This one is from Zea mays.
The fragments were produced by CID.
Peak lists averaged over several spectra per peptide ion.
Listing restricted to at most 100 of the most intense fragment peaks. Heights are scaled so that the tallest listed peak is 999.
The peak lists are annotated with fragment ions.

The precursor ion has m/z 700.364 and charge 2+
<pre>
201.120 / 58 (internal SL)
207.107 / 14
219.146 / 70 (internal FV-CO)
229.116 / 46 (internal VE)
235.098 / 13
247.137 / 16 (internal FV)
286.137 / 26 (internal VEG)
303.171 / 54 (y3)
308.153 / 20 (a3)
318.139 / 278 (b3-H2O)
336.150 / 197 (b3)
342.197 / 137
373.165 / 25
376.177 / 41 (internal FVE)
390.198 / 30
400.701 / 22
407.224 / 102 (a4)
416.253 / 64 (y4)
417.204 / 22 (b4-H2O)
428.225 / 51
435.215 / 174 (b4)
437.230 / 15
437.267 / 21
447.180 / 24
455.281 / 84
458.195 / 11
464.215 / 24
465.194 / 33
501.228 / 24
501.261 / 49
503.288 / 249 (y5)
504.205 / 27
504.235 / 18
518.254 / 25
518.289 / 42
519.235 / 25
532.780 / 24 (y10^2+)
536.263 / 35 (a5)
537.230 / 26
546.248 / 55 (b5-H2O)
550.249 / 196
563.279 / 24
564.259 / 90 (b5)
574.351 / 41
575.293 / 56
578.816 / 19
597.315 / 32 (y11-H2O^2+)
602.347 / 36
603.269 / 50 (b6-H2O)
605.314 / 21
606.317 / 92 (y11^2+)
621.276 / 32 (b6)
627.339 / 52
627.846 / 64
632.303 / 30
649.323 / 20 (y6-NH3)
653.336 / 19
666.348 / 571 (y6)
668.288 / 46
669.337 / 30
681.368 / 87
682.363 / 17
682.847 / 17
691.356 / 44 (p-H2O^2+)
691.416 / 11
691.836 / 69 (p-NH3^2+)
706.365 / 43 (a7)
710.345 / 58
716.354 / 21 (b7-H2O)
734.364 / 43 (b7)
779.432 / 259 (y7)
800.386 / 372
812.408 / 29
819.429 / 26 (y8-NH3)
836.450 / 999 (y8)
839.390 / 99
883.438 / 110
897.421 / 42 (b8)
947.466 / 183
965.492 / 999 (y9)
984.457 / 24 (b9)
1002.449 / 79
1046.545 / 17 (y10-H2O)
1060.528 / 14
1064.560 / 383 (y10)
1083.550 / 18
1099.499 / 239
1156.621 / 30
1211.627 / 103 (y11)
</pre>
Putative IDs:
* TSFVEGLYSLGAR, probability 99%
Molecular formula: C63H98N16O20; Share of listed intensity explained: 67%; Bond coverage: 9 of 12